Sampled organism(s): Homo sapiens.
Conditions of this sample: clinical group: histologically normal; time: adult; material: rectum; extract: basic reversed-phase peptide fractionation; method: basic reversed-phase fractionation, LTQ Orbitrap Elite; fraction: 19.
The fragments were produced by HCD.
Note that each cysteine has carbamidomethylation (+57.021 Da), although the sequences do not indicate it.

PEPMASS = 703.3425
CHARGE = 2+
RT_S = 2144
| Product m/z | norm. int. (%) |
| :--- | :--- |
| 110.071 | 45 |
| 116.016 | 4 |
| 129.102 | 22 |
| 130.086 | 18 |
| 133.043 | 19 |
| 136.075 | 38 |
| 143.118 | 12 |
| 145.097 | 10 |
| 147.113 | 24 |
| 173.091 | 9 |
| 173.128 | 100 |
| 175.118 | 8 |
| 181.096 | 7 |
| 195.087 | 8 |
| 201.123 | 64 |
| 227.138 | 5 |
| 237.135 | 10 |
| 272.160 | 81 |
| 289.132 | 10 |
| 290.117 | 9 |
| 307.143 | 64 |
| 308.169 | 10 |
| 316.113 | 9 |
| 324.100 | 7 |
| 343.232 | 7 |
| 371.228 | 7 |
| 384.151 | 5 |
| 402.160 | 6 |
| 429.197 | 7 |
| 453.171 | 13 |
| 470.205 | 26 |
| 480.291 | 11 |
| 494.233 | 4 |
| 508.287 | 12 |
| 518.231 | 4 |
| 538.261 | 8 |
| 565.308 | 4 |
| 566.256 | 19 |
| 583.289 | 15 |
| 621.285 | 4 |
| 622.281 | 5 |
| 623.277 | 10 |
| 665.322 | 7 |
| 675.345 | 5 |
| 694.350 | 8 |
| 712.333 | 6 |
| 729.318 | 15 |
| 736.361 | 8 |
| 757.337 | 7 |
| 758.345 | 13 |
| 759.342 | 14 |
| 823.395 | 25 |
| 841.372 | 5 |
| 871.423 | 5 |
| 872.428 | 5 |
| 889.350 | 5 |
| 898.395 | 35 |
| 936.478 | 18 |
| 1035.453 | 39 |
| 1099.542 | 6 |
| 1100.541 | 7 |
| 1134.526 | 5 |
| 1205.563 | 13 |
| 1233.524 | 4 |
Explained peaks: 110.071 = immonium H, 129.102 = y1-18, 130.086 = y1-17, 133.043 = immonium C(cam), 136.075 = immonium Y, 147.113 = y1, 173.128 = a2, 195.087 = int HG, 201.123 = b2, 237.135 = int VH, 272.160 = b3, 289.132 = y2-18, 290.117 = y2-17, 307.143 = y2, 308.169 = int AVH, 316.113 = int GEE, 324.100 = int YC, 343.232 = a4, 371.228 = b4, 429.197 = int GEEI, 453.171 = int HGEE, 470.205 = y3, 480.291 = a5, 508.287 = b5, 518.231 = y8^2+, 565.308 = b6, 583.289 = y4, 621.285 = b11-18^2+, 694.350 = b7, 712.333 = y5, 823.395 = b8, 841.372 = y6, 898.395 = y7, 936.478 = b9, 1035.453 = y8, 1099.542 = b10, 1100.541 = b10 13C, 1134.526 = y9, 1205.563 = y10
Rank 1: TVAVHGEEIYCK
Confidence: 0.99
Mods: only the fixed ones
Intensity explained: 80%
Bond coverage: 10 of 11
Source protein: Cysteine and glycine-rich protein 1 (CSRP1, P21291)
Organism: Homo sapiens